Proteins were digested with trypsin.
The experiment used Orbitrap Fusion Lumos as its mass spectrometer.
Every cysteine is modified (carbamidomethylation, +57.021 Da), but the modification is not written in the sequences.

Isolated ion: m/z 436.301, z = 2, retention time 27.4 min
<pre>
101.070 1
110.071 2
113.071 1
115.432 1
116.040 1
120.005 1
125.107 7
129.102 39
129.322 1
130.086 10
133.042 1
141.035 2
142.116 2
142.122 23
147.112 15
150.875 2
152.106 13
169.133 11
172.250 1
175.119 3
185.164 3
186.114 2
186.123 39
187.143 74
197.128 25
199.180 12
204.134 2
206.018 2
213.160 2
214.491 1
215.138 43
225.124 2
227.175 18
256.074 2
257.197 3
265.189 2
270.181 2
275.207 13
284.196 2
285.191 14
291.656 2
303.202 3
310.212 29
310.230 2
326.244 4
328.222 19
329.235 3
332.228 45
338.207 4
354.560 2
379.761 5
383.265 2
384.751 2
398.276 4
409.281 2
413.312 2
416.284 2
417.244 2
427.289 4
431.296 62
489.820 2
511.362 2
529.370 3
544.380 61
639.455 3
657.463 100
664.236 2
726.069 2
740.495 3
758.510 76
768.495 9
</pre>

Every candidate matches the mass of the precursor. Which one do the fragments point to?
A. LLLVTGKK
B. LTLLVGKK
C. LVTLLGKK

B, that is, LTLLVGKK.

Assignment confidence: 0.99
Peaks accounted for:
y6 657.463
y7 758.510
a2 187.143
y4 431.296
y5 544.380
y3 332.228
b2 215.138
y1-H2O 129.102
GK internal 186.123
b3-H2O 310.212
b2-H2O 197.128
b3 328.222
LL internal 227.175
y1 147.112
VGK internal 285.191
y2 275.207
LL-CO internal 199.180
y1-NH3 130.086
y7²⁺ 379.761
LVGK internal 398.276
TLLV internal 427.289
LLV internal 326.244
y7-H2O 740.495
y6²⁺ 329.235
LV-CO internal 185.164
y2-H2O 257.197
LLVG internal 383.265
LV internal 213.160
LVG internal 270.181